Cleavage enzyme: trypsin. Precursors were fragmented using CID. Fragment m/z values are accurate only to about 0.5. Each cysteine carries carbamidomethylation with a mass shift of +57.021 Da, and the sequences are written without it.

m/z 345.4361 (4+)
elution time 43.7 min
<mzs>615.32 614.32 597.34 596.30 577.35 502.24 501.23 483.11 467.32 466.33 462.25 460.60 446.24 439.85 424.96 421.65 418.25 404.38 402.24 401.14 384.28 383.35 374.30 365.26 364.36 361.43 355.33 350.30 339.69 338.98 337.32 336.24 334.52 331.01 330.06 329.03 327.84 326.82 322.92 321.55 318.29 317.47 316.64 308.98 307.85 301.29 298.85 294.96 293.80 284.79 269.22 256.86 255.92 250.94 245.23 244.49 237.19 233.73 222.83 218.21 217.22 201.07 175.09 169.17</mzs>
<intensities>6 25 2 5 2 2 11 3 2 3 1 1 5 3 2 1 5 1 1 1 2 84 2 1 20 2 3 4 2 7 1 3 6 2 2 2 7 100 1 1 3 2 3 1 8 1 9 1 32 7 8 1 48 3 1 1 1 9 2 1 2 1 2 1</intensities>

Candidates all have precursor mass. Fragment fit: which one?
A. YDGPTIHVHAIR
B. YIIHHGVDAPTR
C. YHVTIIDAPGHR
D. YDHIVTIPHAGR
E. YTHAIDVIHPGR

Candidate C. Ion matches (b and y): 6 for A, 7 for B, 19 for C, 10 for D and 11 for E.

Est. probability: 0.99
Matched peaks: 466.33 (y4), 233.73 (y4(2+)), 269.22 (y5(2+)), 326.82 (y6(2+)), 383.35 (y7(2+)), 255.92 (y7(3+)), 439.85 (y8(2+)), 293.80 (y8(3+)), 501.23 (b4), 614.32 (b5), 307.85 (b5(2+)), 364.36 (b6(2+)), 596.30 (b5-18), 298.85 (b5-18(2+)), 502.24 (b4 13C), 597.34 (b5-18 13C), 615.32 (b5 13C)